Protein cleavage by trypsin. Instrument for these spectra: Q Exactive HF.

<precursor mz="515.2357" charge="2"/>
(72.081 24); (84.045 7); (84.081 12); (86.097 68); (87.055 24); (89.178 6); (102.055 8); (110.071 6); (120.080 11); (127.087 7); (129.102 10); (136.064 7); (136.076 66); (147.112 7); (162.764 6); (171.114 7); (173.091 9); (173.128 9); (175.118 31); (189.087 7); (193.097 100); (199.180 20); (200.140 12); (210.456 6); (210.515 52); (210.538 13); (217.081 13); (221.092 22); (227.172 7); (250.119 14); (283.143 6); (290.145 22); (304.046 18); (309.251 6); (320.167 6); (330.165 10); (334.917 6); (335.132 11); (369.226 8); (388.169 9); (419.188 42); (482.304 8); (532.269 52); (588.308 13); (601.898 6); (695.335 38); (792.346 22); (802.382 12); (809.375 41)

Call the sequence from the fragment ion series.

From precursor m/z 515.2357 and charge 2+, the neutral mass comes to 1028.457 Da.

y ladder, read from the C-terminal end, beginning with water plus a proton (19.018):
y1 175.118: +156.100 = R
y2 290.145: +115.027 = D
y3 419.188: +129.043 = E
y4 532.269: +113.081 = L/I
y5 695.335: +163.066 = Y
y6 809.375: +114.040 = N
End of the y ladder to MH+: 220.09 = a gap consistent with G + Y

Stepping through the b ions from the N-terminus, beginning from a proton (1.007):
b2 221.092: +220.085 = a gap consistent with G + Y
b3 335.132: +114.040 = N

Partial sequence: <gap 220.085>NYLEDR. Each L may be isoleucine.

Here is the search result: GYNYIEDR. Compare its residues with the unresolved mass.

Gap 220.085 -> GY (220.085)
The peptide's calculated mass is 1028.456 Da.

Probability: 0.99
What each peak is: 84.045 (imm(E-H2O)), 86.097 (imm(L/I)), 87.055 (imm(N)), 102.055 (imm(E)), 136.076 (imm(Y)), 175.118 (y1), 193.097 (a2), 221.092 (b2), 290.145 (y2), 335.132 (b3), 419.188 (y3), 532.269 (y4), 695.335 (y5), 792.346 (y6-NH3), 809.375 (y6)